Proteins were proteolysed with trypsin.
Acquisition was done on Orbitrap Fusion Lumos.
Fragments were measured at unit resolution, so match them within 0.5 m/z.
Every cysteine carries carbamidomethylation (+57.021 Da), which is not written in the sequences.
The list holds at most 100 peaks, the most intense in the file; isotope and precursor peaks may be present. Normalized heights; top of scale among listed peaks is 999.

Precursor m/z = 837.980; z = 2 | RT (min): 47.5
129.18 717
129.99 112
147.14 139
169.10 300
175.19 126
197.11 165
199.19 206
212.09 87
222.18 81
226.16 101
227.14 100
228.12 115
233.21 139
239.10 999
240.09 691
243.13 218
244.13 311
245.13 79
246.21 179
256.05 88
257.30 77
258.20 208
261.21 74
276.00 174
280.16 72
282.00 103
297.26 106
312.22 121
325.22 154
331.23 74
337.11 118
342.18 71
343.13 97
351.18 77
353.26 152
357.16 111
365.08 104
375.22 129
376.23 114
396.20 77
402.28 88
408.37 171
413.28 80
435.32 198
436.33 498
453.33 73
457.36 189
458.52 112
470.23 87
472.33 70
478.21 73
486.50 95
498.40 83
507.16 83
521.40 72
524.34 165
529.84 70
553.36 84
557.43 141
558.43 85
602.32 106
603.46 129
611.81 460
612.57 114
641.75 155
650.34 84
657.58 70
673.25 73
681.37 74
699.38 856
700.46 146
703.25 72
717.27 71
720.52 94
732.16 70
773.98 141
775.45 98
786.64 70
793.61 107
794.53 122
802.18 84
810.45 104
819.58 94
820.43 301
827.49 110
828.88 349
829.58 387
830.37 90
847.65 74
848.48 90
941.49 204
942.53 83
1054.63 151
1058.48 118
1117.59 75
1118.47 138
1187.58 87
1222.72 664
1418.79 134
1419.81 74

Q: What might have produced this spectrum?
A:
1) QKPVPALNQPGGIVEK [very strong]

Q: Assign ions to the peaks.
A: 239.10 is b2-H2O; 699.38 is y7; 129.18 is y1-H2O; 1222.72 is y12; 436.33 is b4-NH3; 611.81 is y12²⁺; 828.88 is precursor-H2O²⁺; 258.20 is y2-H2O; 941.49 is y9; 435.32 is b4-H2O; 276.00 is y2; 1054.63 is y10; 700.46 is y7 iso1; 773.98 is y15²⁺; 147.14 is y1; 1418.79 is y14; 375.22 is y3; 337.11 is b3-NH3; 357.16 is y3-H2O; 827.49 is y8; 602.32 is y6; 810.45 is y8-NH3; 848.48 is b8; 470.23 is y4-H2O; 1187.58 is b12; 942.53 is y9 iso1; 681.37 is y7-H2O; 1419.81 is y14 iso1; 453.33 is b4; 717.27 is b7-NH3